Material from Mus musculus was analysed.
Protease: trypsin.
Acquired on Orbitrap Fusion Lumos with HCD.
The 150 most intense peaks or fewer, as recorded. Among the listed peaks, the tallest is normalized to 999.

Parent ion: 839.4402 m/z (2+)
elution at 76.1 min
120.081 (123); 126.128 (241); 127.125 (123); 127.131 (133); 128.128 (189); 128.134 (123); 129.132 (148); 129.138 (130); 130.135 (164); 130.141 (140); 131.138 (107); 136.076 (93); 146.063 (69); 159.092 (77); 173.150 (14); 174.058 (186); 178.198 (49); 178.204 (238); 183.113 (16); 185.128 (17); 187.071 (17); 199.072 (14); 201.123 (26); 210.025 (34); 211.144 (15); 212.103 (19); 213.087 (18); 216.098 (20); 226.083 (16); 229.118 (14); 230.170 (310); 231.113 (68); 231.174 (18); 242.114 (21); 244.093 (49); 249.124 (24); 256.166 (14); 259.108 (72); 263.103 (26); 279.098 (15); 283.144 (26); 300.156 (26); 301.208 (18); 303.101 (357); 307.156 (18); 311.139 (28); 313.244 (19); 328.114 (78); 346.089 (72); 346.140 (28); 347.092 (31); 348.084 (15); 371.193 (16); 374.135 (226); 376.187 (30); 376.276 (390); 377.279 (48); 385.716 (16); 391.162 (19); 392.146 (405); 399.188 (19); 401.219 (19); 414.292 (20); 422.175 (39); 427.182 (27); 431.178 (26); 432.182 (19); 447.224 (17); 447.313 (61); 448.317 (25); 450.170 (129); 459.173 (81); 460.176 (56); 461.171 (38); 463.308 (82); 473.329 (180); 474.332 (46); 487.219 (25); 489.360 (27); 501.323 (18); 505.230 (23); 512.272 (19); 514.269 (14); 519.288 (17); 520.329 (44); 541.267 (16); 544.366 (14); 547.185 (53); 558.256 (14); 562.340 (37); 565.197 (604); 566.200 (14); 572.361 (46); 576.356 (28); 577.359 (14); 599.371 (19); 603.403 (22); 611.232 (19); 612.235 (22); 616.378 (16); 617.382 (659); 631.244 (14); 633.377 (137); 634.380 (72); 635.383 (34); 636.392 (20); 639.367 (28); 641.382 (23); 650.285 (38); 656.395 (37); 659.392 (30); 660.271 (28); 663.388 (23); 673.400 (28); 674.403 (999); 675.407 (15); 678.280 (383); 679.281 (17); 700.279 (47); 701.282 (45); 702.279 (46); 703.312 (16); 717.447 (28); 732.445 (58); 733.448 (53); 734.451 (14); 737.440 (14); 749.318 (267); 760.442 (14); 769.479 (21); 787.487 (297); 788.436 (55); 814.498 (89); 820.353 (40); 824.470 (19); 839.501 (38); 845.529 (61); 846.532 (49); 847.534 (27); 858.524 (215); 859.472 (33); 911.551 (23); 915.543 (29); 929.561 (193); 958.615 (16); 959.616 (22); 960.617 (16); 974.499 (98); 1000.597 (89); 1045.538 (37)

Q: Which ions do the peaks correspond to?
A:
* 376.276 = y1
* 463.308 = y2
* 520.329 = y3
* 617.382 = y4
* 674.403 = y5
* 787.487 = y6
* 858.524 = y7
* 929.561 = y8
* 1000.597 = y9
* 174.058 = b1
* 303.101 = b2
* 450.170 = b3
* 565.197 = b4
* 678.280 = b5
* 749.318 = b6
* 820.353 = b7
* 599.371 = y4-H2O
* 656.395 = y5-H2O
* 769.479 = y6-H2O
* 911.551 = y8-H2O
* 547.185 = b4-H2O
* 660.271 = b5-H2O
* 146.063 = a1
* 422.175 = a3
* 650.285 = a5
* 185.128 = int LA
* 201.123 = int DL-CO
* 212.103 = int GPG
* 229.118 = int DL
* 242.114 = int PGS
* 256.166 = int LAA
* 263.103 = int FD
* 300.156 = int DLA
* 371.193 = int DLAA
* 374.135 = int EFD-H2O
* 376.187 = int FDL
* 392.146 = int EFD
* 447.224 = int FDLA
* 505.230 = int EFDL
* 120.081 = imm F
* 230.170 = whole tag
* 126.128 = reporter
* 127.125 = reporter
* 127.131 = reporter
* 128.128 = reporter
* 128.134 = reporter
* 129.132 = reporter
* 129.138 = reporter
* 130.135 = reporter
* 130.141 = reporter
* 131.138 = reporter
* 231.174 = whole tag M+1
* 377.279 = y1 M+1
* 566.200 = b4 M+1
* 675.407 = y5 M+1
* 679.281 = b5 M+1

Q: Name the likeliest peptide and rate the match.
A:
  (ac)-MEFDLAAALGPGSK(tmt): 99%

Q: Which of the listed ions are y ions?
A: y1, y2, y3, y4, y5, y6, y7, y8 and y9.